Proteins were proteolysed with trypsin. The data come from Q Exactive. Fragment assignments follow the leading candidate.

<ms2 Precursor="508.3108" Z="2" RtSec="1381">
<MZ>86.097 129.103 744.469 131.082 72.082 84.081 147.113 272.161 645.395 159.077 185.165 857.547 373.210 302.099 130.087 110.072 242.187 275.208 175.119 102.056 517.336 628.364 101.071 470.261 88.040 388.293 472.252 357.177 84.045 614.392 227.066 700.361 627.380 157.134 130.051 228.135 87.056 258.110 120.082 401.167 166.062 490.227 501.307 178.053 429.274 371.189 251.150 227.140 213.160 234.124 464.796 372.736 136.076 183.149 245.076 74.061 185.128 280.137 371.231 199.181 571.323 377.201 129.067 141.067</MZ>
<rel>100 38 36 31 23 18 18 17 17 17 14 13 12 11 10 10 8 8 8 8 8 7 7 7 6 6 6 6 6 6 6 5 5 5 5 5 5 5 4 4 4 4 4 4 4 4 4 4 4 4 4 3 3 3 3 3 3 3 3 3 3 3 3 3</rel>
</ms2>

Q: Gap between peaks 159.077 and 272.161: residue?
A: gap=113.084; residue=leucine or isoleucine (L/I); residue mass=113.084

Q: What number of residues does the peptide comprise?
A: The peptide is 9 residues long.

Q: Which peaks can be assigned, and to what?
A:
* 147.113 = y1
* 275.208 = y2
* 388.293 = y3
* 517.336 = y4
* 645.395 = y5
* 744.469 = y6
* 372.736 = y6²⁺
* 857.547 = y7
* 429.274 = y7²⁺
* 464.796 = y8²⁺
* 159.077 = b2
* 272.161 = b3
* 371.231 = b4
* 129.103 = y1-H2O
* 130.087 = y1-NH3
* 627.380 = y5-H2O
* 628.364 = y5-NH3
* 141.067 = b2-H2O
* 131.082 = a2
* 157.134 = internal AI-CO
* 185.128 = internal AI
* 185.165 = internal IV-CO
* 213.160 = internal IV
* 228.135 = internal VQ
* 242.187 = internal LK
* 258.110 = internal QE
* 357.177 = internal VQE
* 470.261 = internal IVQE
* 72.082 = immonium V
* 84.045 = immonium E-H2O
* 84.081 = immonium K-NH3
* 86.097 = immonium L/I
* 101.071 = immonium Q
* 102.056 = immonium E

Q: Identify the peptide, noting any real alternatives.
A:
1. SAIVQELKK (99%)

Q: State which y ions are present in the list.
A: y1, y2, y3, y4, y5, y6, y7 and y8.

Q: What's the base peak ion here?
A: The peak at m/z 86.097 comes from immonium L/I, that is, the immonium ion of leucine or isoleucine.